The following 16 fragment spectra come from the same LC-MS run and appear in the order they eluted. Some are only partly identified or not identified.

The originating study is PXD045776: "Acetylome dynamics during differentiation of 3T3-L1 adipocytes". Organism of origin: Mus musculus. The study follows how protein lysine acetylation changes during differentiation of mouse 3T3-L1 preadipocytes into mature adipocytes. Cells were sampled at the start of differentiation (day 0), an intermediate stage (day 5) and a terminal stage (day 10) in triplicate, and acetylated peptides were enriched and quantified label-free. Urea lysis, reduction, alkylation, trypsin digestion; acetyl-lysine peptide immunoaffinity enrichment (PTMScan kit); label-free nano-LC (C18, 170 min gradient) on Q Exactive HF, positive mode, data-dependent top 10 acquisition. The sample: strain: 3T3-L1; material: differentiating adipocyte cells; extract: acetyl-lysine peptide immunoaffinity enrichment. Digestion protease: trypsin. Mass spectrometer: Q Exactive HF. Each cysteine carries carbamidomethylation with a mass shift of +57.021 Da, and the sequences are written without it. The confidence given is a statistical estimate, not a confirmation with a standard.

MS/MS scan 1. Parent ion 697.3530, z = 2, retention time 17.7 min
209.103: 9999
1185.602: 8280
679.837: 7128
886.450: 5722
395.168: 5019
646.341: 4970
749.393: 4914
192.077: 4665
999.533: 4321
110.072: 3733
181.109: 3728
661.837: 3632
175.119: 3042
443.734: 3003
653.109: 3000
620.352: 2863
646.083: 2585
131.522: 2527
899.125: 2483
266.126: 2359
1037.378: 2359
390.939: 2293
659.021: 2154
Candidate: AHGELHEQFK(ac)R - 0.99
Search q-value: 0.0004
Protein: Dedicator of cytokinesis protein 7 (Dock7, Q8R1A4)
Observed mass: 1392.691 Da
Order not shown by the fragments: Q8-K10
Ions assigned:
* 209.103 = b_2
* 1185.602 = y_9
* 886.450 = y_6
* 395.168 = b_4
* 749.393 = y_5
* 999.533 = y_7
* 110.072 = imm. H
* 181.109 = a_2
* 661.837 = y_10++
* 175.119 = y_1
* 443.734 = y_6++
* 620.352 = y_4
* 266.126 = b_3

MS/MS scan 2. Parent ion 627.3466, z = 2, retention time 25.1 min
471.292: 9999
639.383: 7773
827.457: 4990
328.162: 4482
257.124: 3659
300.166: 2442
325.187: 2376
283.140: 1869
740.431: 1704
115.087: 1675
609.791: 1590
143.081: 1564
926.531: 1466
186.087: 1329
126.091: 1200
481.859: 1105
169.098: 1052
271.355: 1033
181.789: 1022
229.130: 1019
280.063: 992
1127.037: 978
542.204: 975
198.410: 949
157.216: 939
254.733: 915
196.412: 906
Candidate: AAGGAVSTPAPGK(ac)K - 0.85 or AAGGAVSTPAPGKK(ac) - 0.15
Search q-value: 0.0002
Protein: Nucleolar and coiled-body phosphoprotein 1 (Nolc1, E9Q5C9)
Observed mass: 1252.679 Da
Order not shown by the fragments: P9-A10, P11-K14
Ions assigned for the leading candidate:
* 471.292 = y_4
* 639.383 = y_6
* 827.457 = y_8
* 328.162 = b_5
* 257.124 = b_4
* 300.166 = a_5
* 325.187 = int(PGK(ac))
* 740.431 = y_7
* 115.087 = a_2
* 143.081 = b_2
* 926.531 = y_9
* 186.087 = int(AGG)
* 126.091 = imm. K(ac)-NH3
* 169.098 = int(PA)
* 229.130 = a_4

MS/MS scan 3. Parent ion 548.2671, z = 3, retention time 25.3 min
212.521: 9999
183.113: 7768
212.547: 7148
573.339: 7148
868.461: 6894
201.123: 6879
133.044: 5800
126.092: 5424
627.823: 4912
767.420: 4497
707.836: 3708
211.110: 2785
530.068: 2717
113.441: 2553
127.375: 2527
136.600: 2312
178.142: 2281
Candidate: EVCSEK(ac)TGHAEVVR - 0.90
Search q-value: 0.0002
Protein: Mitochondrial peptide methionine sulfoxide reductase (Msra, Q9D6Y7)
Observed mass: 1641.779 Da
Order not shown by the fragments: E1-V2, S4-K6, G8-H9, A10-R14
Ions assigned:
* 573.339 = y_5
* 868.461 = y_8
* 201.123 = a_2
* 133.044 = imm. C(cam)
* 126.092 = imm. K(ac)-NH3
* 627.823 = y_11++
* 767.420 = y_7
* 707.836 = y_12++
* 211.110 = b_2-H2O

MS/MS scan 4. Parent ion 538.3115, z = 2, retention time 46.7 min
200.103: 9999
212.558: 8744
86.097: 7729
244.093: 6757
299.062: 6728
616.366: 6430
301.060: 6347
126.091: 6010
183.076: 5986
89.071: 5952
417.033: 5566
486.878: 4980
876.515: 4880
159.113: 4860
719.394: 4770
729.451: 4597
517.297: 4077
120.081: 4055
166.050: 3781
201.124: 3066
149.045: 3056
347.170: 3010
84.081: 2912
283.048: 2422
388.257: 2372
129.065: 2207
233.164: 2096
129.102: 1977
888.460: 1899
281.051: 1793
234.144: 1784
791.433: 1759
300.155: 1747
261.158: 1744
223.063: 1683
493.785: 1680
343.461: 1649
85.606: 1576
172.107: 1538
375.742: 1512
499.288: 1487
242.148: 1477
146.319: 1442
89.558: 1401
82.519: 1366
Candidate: AQFLVEK(ac)AK - 0.95
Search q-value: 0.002
Protein: Prohibitin-2 (Phb2, O35129)
Observed mass: 1074.608 Da
Order not shown by the fragments: A1-Q2, K7-K9
Ions assigned:
* 200.103 = b_2
* 86.097 = imm. L/I
* 616.366 = y_5
* 126.091 = imm. K(ac)-NH3
* 183.076 = b_2-NH3
* 876.515 = y_7
* 729.451 = y_6
* 517.297 = y_4
* 120.081 = imm. F
* 201.124 = y_2-NH3
* 347.170 = b_3
* 84.081 = imm. K-NH3
* 388.257 = y_3
* 129.102 = y_1-H2O
* 493.785 = y_8-H2O++
* 172.107 = a_2
* 499.288 = y_4-H2O

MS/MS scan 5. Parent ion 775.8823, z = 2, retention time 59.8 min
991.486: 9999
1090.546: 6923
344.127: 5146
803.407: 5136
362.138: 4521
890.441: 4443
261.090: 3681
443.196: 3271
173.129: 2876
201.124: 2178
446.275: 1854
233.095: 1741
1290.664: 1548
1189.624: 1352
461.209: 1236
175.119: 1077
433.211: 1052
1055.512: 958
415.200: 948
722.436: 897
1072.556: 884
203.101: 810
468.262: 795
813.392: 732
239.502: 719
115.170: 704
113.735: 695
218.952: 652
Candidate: METVVTSPMEGTIR - 0.99
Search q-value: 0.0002
Observed mass: 1549.750 Da
Order not shown by the fragments: M1-E2, P8-E10, G11-I13
Ions assigned:
* 991.486 = y_9
* 1090.546 = y_10
* 344.127 = b_3-H2O
* 803.407 = y_7
* 362.138 = b_3
* 890.441 = y_8
* 261.090 = b_2
* 443.196 = b_4-H2O
* 173.129 = int(TV-CO)
* 201.124 = int(TV)
* 446.275 = y_4
* 233.095 = a_2
* 1290.664 = y_12
* 1189.624 = y_11
* 461.209 = b_4
* 175.119 = y_1
* 433.211 = a_4
* 1072.556 = y_10-H2O

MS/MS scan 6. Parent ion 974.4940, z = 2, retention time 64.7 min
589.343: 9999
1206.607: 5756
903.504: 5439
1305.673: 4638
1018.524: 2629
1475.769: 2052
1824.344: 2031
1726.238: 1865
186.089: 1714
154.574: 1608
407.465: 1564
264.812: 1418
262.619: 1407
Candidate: GQESAGIVTSDGSAVPK(ac)FR - 0.90
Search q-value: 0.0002
Protein: Amidophosphoribosyltransferase (Ppat, Q8CIH9)
Observed mass: 1946.973 Da
Order not shown by the fragments: G1-Q2, E3-A5, G6-I7, T9-S10, G12-V15, P16-R19
Ions assigned:
* 589.343 = y_4
* 1206.607 = y_11
* 903.504 = y_8
* 1305.673 = y_12
* 1018.524 = y_9
* 1475.769 = y_14
* 186.089 = b_2

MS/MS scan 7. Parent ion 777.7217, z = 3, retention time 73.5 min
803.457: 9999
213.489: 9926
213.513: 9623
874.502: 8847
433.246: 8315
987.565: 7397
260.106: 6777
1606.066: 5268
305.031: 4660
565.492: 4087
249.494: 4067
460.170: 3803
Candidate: VCIDSEHSSDTLLATLNK(ac)TGK - 0.50 or VCIDSEHSSDTLLATLNKTGK(ac) - 0.10
Observed mass: 2330.143 Da
Ions assigned for the leading candidate:
* 803.457 = y_7
* 874.502 = y_8
* 987.565 = y_9
* 260.106 = b_2

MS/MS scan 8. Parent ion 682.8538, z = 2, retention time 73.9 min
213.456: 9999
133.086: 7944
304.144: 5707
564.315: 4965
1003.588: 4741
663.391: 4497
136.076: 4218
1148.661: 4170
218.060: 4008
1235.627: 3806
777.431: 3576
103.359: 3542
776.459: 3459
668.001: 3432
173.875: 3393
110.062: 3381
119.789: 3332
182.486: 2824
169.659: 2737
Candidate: GCGSGK(ac)LVFLER - 0.90
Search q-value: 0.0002
Protein: WD repeat-containing protein 70 (Wdr70, Q3TWF6)
Observed mass: 1363.693 Da
Order not shown by the fragments: G1-C2, G3-S4, G5-K6, F9-R12
Ions assigned:
* 564.315 = y_4
* 1003.588 = y_8
* 663.391 = y_5
* 218.060 = b_2
* 776.459 = y_6

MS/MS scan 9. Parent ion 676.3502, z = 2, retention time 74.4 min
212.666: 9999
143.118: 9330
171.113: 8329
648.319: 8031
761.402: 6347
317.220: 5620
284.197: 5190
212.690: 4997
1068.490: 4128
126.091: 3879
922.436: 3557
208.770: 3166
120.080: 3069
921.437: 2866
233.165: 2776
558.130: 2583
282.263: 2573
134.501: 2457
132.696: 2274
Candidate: AVLFCLSEDK(ac)K - 0.80 or AVLFCLSEDKK(ac) - 0.15
Protein: Cofilin-1 (Cfl1, P18760)
Observed mass: 1350.686 Da
Ions assigned for the leading candidate:
* 143.118 = a_2
* 171.113 = b_2
* 648.319 = y_5
* 761.402 = y_6
* 317.220 = y_2
* 284.197 = b_3
* 1068.490 = y_8
* 126.091 = imm. K(ac)-NH3
* 120.080 = imm. F
* 921.437 = y_7

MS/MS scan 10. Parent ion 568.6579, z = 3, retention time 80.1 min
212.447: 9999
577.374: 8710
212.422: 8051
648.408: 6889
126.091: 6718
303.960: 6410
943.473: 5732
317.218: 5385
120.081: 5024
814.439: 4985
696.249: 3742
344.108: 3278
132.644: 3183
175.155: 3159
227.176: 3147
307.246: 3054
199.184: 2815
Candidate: KVESLQEEIAFLK(ac)K - 0.60 or KVESLQEEIAFLKK(ac) - 0.25
Protein: Vimentin (Vim, P20152)
Observed mass: 1702.952 Da
Ions assigned for the leading candidate:
* 577.374 = y_4
* 648.408 = y_5
* 126.091 = imm. K(ac)-NH3
* 943.473 = b_8
* 317.218 = y_2
* 120.081 = imm. F
* 814.439 = b_7

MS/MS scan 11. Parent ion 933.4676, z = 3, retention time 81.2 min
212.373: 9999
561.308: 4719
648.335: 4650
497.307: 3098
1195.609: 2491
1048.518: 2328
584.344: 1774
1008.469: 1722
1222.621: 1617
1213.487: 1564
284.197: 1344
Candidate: IAVAAQNCYK(ac)VTNGAFTGEISPGM(ox)IK - 0.60
Observed mass: 2797.381 Da
Ions assigned:
* 561.308 = y_5
* 648.335 = y_6
* 497.307 = y_5-CH4SO
* 1195.609 = y_11
* 1048.518 = y_10
* 584.344 = y_6-CH4SO
* 284.197 = b_3

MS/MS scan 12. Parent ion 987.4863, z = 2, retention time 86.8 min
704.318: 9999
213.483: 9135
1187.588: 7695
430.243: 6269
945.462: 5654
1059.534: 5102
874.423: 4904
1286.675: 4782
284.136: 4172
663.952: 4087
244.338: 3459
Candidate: VDSSGEIVELAK(ac)GGCPWK - 0.90
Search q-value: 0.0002
Protein: MYG1 exonuclease (Myg1, Q9JK81)
Observed mass: 1972.958 Da
Order not shown by the fragments: V1-V8, E9-L10, G13-C15, P16-K18
Ions assigned:
* 704.318 = y_6
* 1187.588 = y_10
* 430.243 = y_3
* 945.462 = y_8
* 874.423 = y_7

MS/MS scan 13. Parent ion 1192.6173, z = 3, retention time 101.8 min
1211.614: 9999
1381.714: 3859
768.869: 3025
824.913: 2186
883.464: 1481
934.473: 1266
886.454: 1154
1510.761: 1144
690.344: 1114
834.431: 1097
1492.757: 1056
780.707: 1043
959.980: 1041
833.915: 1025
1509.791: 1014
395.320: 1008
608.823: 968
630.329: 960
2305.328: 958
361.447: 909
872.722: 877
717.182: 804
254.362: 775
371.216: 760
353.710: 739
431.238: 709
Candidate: LCTLAHQLHAAYSSLVTSLQGLPEVQQQAGQAR - 0.90
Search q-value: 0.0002
Protein: Perilipin-4 (Plin4, O88492)
Observed mass: 3574.830 Da
Order not shown by the fragments: L1-A11, S13-L15, T17-L19, G21-L22, P23-V25, Q28-A29, G30-R33
Ions assigned:
* 1211.614 = y_11
* 1381.714 = y_13
* 768.869 = b_14-NH3++
* 824.913 = b_15-H2O++
* 883.464 = b_16++
* 886.454 = y_8
* 690.344 = b_12++
* 1492.757 = y_14-NH3
* 833.915 = b_15++
* 1509.791 = y_14
* 608.823 = b_11++
* 630.329 = y_6
* 431.238 = y_4

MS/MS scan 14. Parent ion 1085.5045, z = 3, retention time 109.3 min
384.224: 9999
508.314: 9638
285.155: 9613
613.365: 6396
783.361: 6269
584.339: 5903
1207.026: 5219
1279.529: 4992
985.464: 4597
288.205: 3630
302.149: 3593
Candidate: TVVNK(ac)LFEFMHETHDGVQDMACDTFIK - 0.60
Observed mass: 3253.492 Da
Ions assigned:
* 384.224 = int(VNK(ac))
* 508.314 = y_4
* 285.155 = int(NK(ac))
* 783.361 = y_6
* 584.339 = b_5
* 1279.529 = y_21++
* 985.464 = y_8

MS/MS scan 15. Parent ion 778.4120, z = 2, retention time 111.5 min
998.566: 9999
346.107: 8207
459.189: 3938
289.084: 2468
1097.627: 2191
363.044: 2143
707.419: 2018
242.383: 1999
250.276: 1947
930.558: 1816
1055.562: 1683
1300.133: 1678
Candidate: (ac)-MDGIVPDIAVGTK(ac)R - 0.90
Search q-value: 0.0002
Protein: Polypyrimidine tract-binding protein 1 (Ptbp1, P17225)
Observed mass: 1554.809 Da
Order not shown by the fragments: M1-D2, P6-R14
Ions assigned:
* 998.566 = y_9
* 346.107 = b_3
* 459.189 = b_4
* 289.084 = b_2
* 1097.627 = y_10

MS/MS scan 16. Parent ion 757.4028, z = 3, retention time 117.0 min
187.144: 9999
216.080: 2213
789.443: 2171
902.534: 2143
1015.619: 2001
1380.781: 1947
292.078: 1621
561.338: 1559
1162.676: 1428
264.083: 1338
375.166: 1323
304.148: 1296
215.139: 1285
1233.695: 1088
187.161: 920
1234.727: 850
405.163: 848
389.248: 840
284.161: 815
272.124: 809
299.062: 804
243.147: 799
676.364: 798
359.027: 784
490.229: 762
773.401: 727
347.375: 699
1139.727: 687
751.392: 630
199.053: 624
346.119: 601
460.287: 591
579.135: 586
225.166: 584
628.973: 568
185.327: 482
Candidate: TICMLDGVFAFILLDTANKK - 0.99
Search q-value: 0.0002
Protein: Asparagine synthetase [glutamine-hydrolyzing] (Asns, Q61024)
Observed mass: 2269.187 Da
Order not shown by the fragments: T1-I2, M4-V8, F9-A10, N18-K20
Ions assigned:
* 187.144 = a_2
* 789.443 = y_7
* 902.534 = y_8
* 1015.619 = y_9
* 1380.781 = y_12
* 292.078 = int(CM)
* 561.338 = y_5
* 1162.676 = y_10
* 264.083 = int(CM-CO)
* 375.166 = b_3
* 215.139 = b_2
* 405.163 = int(ICM)
* 389.248 = y_3
* 272.124 = int(DGV)
* 243.147 = int(NK)
* 676.364 = y_6
* 751.392 = precursor-H2O+++
* 460.287 = y_4